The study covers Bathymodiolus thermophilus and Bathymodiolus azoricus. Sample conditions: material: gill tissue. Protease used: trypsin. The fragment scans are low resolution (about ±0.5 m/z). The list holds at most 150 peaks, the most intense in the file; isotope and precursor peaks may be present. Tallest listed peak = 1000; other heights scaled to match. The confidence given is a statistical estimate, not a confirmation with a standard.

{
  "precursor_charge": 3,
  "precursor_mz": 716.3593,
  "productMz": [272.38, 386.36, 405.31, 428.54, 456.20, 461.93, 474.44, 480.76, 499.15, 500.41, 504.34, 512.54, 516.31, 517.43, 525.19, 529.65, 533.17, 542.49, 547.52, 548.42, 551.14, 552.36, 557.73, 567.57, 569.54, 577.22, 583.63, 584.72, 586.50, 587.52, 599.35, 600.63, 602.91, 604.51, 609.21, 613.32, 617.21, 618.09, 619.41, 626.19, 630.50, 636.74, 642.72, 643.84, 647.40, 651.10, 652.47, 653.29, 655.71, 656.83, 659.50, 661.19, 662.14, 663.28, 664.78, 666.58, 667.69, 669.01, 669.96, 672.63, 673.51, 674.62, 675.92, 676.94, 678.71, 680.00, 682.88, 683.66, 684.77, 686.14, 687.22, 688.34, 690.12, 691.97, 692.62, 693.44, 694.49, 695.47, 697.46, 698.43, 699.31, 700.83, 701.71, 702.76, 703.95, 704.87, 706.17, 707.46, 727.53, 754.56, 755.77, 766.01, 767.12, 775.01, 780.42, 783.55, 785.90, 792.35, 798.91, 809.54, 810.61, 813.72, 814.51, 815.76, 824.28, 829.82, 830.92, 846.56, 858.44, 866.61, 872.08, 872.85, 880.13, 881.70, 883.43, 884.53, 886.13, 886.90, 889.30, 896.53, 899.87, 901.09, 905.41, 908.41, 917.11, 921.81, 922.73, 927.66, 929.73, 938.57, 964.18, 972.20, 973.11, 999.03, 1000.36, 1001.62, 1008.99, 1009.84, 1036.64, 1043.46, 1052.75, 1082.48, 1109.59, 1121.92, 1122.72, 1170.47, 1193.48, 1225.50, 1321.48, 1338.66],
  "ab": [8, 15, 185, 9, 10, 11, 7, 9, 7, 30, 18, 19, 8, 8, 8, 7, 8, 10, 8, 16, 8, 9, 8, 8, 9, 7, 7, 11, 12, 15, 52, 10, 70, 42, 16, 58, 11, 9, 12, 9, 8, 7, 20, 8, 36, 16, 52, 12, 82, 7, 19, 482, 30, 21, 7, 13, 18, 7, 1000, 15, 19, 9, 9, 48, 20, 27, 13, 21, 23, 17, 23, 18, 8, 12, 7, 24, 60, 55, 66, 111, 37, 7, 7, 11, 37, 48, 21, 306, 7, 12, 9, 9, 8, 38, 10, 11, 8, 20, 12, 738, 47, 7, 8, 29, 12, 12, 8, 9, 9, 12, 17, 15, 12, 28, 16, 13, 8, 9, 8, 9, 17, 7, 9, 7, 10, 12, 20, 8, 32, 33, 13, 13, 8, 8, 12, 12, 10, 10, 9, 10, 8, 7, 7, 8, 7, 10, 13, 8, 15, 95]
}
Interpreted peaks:
* 500.41 = y4
* 599.35 = y5
* 809.54 = y7
* 405.31 = y7²⁺
* 683.66 = y12²⁺
* 613.32 = b11²⁺
* 1338.66 = b12
* 669.96 = b12²⁺
* 775.01 = b14²⁺
* 881.70 = b16²⁺
* 938.57 = b17²⁺
* 694.49 = y6-H2O
* 661.19 = b12-H2O²⁺
* 810.61 = y7 13C
Candidates, best first:
1. NHINTDSNTNNIPIVNNPR, fairly high
Precursor error: +2.1 ppm; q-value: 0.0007